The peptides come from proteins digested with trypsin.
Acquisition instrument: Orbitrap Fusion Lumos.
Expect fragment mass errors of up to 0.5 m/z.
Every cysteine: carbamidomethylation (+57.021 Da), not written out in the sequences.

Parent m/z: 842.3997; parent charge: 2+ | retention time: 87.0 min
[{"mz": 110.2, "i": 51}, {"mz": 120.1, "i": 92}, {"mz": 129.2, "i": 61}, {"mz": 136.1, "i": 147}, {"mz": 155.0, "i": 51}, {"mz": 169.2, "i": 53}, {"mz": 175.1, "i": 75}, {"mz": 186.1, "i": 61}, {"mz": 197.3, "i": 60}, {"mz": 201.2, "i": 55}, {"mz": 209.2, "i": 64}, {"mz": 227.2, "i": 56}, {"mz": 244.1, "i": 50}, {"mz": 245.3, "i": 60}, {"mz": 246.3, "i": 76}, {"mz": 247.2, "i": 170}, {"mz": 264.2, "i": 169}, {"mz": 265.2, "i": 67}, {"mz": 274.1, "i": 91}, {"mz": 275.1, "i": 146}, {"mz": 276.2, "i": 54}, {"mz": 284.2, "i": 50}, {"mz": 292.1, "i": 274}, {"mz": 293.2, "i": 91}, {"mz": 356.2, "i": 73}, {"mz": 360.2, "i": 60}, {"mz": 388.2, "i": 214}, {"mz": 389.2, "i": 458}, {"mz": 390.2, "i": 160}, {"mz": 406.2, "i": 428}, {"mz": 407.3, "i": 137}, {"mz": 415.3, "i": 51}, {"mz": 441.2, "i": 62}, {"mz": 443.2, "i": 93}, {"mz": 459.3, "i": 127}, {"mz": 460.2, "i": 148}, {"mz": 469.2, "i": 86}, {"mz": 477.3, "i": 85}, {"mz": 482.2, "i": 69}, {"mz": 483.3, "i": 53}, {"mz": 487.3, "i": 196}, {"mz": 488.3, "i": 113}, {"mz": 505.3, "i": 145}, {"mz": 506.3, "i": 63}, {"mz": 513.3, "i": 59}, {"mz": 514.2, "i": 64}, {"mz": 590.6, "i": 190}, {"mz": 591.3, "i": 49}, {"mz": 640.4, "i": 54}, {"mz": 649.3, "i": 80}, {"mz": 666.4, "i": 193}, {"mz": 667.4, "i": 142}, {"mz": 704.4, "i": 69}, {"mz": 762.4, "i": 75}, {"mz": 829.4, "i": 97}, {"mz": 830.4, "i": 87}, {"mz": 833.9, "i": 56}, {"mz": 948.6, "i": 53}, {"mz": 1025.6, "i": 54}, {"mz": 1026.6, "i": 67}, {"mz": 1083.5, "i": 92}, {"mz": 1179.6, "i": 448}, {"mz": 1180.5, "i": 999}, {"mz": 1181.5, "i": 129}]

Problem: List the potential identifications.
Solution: QYNVPGPFDAIFCR
ID confidence: very strong

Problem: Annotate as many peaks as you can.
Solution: b3-NH3 at 389.2 | y10 at 1179.6 | b3 at 406.2 | b2 at 292.1 | b3-H2O at 388.2 | b4-H2O at 487.3 | y5 at 666.4 | y10^2 at 590.6 | a2 at 264.2 | b3-NH3 M+1 at 390.2 | imm(Y) at 136.1 | b2-NH3 at 275.1 | b4 at 505.3 | b3 M+1 at 407.3 | imm(F) at 120.1 | b2-H2O at 274.1 | a4 at 477.3 | y5-NH3 at 649.3 | y1 at 175.1 | y3 at 482.2 | b4 M+1 at 506.3 | y8^2 at 513.3 | y8 at 1025.6

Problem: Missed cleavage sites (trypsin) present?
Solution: No, none.

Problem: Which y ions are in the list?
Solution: y1, y3, y5, y8 and y10.